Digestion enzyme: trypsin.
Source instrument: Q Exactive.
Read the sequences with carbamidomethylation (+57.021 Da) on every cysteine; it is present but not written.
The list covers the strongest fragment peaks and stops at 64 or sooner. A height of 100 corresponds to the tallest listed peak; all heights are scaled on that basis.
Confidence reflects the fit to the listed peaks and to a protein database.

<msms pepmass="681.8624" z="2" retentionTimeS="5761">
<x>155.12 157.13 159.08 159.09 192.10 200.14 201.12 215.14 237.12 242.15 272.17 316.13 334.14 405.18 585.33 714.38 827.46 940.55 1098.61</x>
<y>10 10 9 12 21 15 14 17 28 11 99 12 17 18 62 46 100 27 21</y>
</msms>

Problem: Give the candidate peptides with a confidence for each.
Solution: YTSAIIEALEPR
Estimated confidence: 0.90

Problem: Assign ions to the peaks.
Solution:
  272.17 y2
  585.33 y5
  714.38 y6
  827.46 y7
  940.55 y8
  1098.61 y10
  334.14 b3-H2O
  405.18 b4-H2O
  237.12 a2
  159.08 int(SA)

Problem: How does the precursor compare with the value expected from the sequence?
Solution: Error in ppm: -6.5 (calculated m/z 681.8668).

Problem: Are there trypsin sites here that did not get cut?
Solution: No, none.

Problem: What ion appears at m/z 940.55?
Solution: For m/z 940.55, the assignment is y8: the last 8 residues (IIEALEPR), charge 1+.